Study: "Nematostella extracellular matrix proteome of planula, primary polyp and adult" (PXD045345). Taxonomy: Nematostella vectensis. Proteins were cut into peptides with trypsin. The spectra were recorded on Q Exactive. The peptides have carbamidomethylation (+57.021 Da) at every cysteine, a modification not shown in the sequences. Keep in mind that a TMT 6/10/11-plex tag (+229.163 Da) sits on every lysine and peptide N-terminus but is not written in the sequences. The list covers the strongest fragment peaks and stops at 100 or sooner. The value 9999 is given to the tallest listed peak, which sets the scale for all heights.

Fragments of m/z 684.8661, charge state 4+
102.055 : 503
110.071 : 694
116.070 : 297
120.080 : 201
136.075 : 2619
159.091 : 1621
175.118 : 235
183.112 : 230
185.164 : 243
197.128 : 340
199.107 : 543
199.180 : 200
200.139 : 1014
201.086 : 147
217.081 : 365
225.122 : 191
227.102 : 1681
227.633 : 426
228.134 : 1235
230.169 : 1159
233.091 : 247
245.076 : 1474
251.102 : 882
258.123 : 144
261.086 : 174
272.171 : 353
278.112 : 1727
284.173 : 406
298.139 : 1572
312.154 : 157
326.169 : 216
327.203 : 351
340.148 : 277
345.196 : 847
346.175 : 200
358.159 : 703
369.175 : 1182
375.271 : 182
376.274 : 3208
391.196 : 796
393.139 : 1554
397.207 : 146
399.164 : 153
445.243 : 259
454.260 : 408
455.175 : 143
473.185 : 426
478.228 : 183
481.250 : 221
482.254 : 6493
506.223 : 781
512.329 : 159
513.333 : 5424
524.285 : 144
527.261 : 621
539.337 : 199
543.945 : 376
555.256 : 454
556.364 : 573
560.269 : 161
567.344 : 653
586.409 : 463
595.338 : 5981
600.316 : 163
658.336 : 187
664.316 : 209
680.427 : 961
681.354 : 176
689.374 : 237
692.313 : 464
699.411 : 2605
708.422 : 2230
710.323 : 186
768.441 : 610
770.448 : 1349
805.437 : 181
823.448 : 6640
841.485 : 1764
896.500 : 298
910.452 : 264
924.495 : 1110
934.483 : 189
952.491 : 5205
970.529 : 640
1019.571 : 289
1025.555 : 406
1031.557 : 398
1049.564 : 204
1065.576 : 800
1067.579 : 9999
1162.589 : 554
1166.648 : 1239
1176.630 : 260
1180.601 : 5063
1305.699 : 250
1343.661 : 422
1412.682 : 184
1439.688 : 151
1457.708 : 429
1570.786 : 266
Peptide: DHLIDELDYNLVPEAAWHK - 0.99
Elemental formula: C120[13C]8H192N28[15N]2O36 | Theoretical neutral mass: 2735.4325 Da | Precursor mass error: +1.0 ppm | Explained intensity: 88% | Organism: Nematostella vectensis | Stretches of unproven order: none
Marked peaks:
376.27: y1
513.33: y2
699.41: y3
770.45: y4
841.49: y5
970.53: y6
1067.58: y7
1166.65: y8
345.20: b1
482.25: b2
595.34: b3
708.42: b4
823.45: b5
952.49: b6
1065.58: b7
1180.60: b8
1343.66: b9
1457.71: b10
1570.79: b11
1049.56: y7-18
805.44: b5-18
934.48: b6-18
524.29: b7-18^2
1162.59: b8-18
1439.69: b10-18
454.26: a2
567.34: a3
680.43: a4
924.50: a6
197.13: int(VP)
199.11: int(PE-28)
200.14: int(NL-28)
201.09: int(EA)
217.08: int(DE-28)
227.10: int(PE)
228.13: int(NL)
245.08: int(DE)
258.12: int(AW)
278.11: int(YN)
298.14: int(PEA)
326.17: int(VPE)
327.20: int(NLV)
340.15: int(IDE-18)
358.16: int(IDE)
369.18: int(PEAA)
391.20: int(YNL)
393.14: int(DYN)
397.21: int(VPEA)
473.19: int(DELD)
506.22: int(LDYN)
555.26: int(PEAAW)
692.31: int(PEAAWH)
102.06: E immonium
110.07: H immonium
136.08: Y immonium
159.09: W immonium
230.17: intact tag